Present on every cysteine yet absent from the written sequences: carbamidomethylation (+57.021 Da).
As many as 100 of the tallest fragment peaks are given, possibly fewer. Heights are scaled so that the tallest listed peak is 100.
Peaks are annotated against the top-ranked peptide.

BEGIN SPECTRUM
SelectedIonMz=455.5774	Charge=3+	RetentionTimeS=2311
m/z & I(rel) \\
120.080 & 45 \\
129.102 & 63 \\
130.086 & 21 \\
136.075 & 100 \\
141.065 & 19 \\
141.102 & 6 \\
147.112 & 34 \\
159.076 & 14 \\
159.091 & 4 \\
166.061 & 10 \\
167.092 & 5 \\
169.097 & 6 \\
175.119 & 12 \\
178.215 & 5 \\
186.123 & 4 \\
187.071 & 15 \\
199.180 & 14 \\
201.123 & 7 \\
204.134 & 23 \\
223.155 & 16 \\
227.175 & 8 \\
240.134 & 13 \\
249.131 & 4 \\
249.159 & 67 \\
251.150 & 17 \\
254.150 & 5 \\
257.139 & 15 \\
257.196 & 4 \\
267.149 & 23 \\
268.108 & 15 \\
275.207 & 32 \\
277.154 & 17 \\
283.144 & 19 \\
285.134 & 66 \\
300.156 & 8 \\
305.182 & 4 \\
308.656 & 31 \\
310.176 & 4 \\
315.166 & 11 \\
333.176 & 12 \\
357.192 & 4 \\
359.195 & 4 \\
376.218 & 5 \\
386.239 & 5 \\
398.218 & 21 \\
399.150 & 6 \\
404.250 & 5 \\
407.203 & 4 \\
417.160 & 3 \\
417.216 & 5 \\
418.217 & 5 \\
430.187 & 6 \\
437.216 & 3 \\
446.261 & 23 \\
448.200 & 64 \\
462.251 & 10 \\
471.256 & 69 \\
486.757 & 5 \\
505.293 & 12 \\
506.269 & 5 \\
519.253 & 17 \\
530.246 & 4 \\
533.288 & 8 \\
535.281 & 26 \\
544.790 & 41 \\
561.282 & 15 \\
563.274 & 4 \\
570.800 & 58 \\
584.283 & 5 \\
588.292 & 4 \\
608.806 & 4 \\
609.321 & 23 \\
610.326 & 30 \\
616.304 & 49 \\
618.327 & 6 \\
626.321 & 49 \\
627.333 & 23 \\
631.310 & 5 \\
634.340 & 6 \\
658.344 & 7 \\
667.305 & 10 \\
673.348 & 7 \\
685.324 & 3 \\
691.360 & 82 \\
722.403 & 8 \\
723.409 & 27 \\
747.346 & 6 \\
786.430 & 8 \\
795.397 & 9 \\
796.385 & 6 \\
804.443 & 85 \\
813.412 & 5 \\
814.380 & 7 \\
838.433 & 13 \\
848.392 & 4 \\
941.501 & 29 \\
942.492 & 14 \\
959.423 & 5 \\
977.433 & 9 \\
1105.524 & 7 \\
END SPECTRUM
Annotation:
mz,ion
120.080,imm(F)
129.102,y1-H2O+
130.086,y1-NH3+
136.075,imm(Y)
147.112,y1+
159.076,internal GE-CO
187.071,internal GE
223.155,internal HI-CO
249.159,a2+
251.150,internal HI
257.139,internal FH-CO
257.196,y2-H2O+
275.207,y2+
277.154,b2+
285.134,internal FH
300.156,internal IGE
357.192,b6-H2O++
359.195,internal TEK
386.239,y3-H2O+
398.218,internal FHI
404.250,y3+
417.160,internal GETE
437.216,internal HIGE
448.200,internal YFH
462.251,y8-H2O++
471.256,y8++
505.293,y4+
533.288,a4+
544.790,y9++
561.282,b4+
626.321,y10++
634.340,y5+
673.348,y6-H2O+
691.360,y6+
786.430,y7-H2O+
804.443,y7+
941.501,y8+
Assignment: LYFHIGETEKK, probability 0.99
Mods: none
Matched intensity: 60%
Backbone bonds with an ion: 10 of 10
Species: Homo sapiens
Observed mass: 1363.710 Da
Cleavage: one end was not made by the enzyme

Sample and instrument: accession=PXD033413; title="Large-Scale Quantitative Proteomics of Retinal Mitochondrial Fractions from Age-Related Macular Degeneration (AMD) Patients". The sample material stems from Homo sapiens. Experimental condition: material: retinal pigment epithelium, organelle-enriched fraction; clinical group: early AMD (Minnesota Grading System stage 2). The protease here was trypsin. The instrument used was Orbitrap Fusion Lumos.